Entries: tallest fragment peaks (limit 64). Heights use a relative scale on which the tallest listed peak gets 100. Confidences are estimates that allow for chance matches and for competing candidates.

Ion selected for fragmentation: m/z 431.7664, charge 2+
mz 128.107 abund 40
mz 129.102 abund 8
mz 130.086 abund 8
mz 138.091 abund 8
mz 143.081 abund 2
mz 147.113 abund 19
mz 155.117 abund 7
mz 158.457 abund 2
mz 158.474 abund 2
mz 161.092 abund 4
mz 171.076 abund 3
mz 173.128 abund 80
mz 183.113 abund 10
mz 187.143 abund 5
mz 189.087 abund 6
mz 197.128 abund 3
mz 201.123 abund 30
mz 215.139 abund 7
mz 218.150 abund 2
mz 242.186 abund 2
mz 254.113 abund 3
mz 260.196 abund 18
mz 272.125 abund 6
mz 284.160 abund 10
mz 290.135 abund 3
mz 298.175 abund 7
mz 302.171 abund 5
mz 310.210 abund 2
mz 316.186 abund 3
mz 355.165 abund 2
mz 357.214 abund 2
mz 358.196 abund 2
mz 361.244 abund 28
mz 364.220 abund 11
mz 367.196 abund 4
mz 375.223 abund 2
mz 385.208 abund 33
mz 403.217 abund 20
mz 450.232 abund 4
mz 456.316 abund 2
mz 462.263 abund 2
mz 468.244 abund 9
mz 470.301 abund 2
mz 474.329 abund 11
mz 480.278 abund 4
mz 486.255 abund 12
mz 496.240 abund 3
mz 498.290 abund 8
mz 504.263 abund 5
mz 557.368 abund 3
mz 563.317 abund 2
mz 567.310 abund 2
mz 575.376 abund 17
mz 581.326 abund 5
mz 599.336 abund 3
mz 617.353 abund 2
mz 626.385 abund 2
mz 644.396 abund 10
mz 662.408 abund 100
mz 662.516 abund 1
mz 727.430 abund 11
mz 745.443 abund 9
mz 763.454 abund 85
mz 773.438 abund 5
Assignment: VTSTLTIK
Assignment confidence: high, 99%
Other contenders: none
Modifications: none
Mass error: +1.3 ppm
Intensity explained: 72%
Cleavages seen: 7 of 7
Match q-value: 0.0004
Measured neutral mass: 861.518 Da
Order not fixed by the main ion series: none
Peak assignments:
129.102	y1-H2O
130.086	y1-NH3
147.113	y1
161.092	internal-TS-CO
171.076	internal-TS-H2O
173.128	a2
183.113	b2-H2O
187.143	internal-TL-CO
189.087	internal-TS
197.128	internal-TL-H2O
201.123	b2
215.139	internal-TL
242.186	y2-H2O
260.196	y2
272.125	internal-TST-H2O
284.160	internal-STL-H2O
290.135	internal-TST
298.175	internal-TLT-H2O
302.171	internal-STL
316.186	internal-TLT
361.244	y3
403.217	internal-TSTL
456.316	y4-H2O
474.329	y4
557.368	y5-H2O
575.376	y5
644.396	y6-H2O
662.408	y6
745.443	y7-H2O
763.454	y7

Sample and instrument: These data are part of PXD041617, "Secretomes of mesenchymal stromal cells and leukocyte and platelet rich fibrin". The sample material stems from Homo sapiens. Conditioned media (48 h supplement-free culture or L-PRF), 3 kDa ultrafiltration, BCA assay, 10 µg protein trypsin digested; 0.5 µg peptides on Ultimate 3000 nano-LC with Orbitrap Exploris 480, label-free quantitation. Conditions of this sample: material: L-PRF conditioned medium; extract: conditioned medium, 3 kDa ultrafiltration. Proteins were digested with trypsin. Fragmented by HCD.